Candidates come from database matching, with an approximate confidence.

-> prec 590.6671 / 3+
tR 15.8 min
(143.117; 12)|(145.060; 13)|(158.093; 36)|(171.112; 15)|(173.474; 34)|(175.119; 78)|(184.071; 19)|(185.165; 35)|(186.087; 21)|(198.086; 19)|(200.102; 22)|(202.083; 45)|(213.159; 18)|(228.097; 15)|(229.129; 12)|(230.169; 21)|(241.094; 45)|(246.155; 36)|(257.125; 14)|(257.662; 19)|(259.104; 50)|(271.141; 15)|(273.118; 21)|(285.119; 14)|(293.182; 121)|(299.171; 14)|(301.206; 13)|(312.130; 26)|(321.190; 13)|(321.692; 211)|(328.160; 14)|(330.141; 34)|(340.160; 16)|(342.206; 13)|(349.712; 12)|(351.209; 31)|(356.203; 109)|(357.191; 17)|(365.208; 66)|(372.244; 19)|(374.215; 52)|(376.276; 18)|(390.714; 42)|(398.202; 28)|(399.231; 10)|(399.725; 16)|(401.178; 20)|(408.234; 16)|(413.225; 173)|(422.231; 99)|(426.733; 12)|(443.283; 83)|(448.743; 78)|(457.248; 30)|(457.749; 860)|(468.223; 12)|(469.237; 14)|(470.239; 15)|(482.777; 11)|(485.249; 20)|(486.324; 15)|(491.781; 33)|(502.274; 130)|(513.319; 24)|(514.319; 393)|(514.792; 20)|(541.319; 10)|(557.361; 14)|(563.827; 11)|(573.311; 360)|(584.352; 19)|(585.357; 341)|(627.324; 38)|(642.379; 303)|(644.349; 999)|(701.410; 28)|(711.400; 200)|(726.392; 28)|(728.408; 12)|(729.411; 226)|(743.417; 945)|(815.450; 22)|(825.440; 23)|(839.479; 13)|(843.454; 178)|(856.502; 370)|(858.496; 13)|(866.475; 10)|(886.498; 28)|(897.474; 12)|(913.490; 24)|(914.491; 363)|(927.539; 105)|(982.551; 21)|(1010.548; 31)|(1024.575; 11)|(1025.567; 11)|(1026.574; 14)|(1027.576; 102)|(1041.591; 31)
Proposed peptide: (tmt)-AAAAAGSNALVAAQQAR
How sure: 0.99
Elemental formula: C71[13C]4H129N24[15N]O24 | Calculated monoisotopic mass: 1768.9747 Da | Intensity explained: 72% | Bonds covered: 16 of 16 | Measured neutral mass: 1768.979 Da
Labelled peaks:
- 143.117: VA-CO internal
- 145.060: GS internal
- 158.093: y(1)-NH3
- 171.112: VA internal
- 175.119: y(1)
- 184.071: SN-H2O internal
- 185.165: LV-CO internal
- 186.087: NA internal
- 200.102: AQ internal
- 202.083: SN internal
- 213.159: LV internal
- 229.129: y(2)-NH3
- 230.169: cleaved tag
- 241.094: GSN-H2O internal
- 246.155: y(2)
- 257.125: QQ internal
- 259.104: GSN internal
- 271.141: AAQ internal
- 273.118: SNA internal
- 299.171: NAL internal
- 301.206: b(1)
- 328.160: AQQ internal
- 330.141: AGSN internal
- 356.203: y(3)-H2O
- 357.191: y(3)-NH3
- 372.244: b(2)
- 374.215: y(3)
- 443.283: b(3)
- 485.249: y(4)-NH3
- 486.324: a(4)
- 502.274: y(4)
- 514.319: b(4)
- 557.361: a(5)
- 573.311: y(5)
- 585.357: b(5)
- 627.324: y(6)-NH3
- 642.379: b(6)
- 644.349: y(6)
- 711.400: b(7)-H2O
- 726.392: y(7)-NH3
- 729.411: b(7)
- 743.417: y(7)
- 825.440: b(8)-H2O
- 839.479: y(8)-NH3
- 843.454: b(8)
- 856.502: y(8)
- 886.498: a(9)
- 914.491: b(9)
- 927.539: y(9)
- 1010.548: b(10)-NH3
- 1027.576: b(10)
- 1041.591: y(10)

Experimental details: Species: Chlamydomonas reinhardtii. The sample: material: extracellular vesicles from culture medium. The peptides result from digestion with trypsin. MS/MS on Orbitrap Fusion, fragmentation by HCD.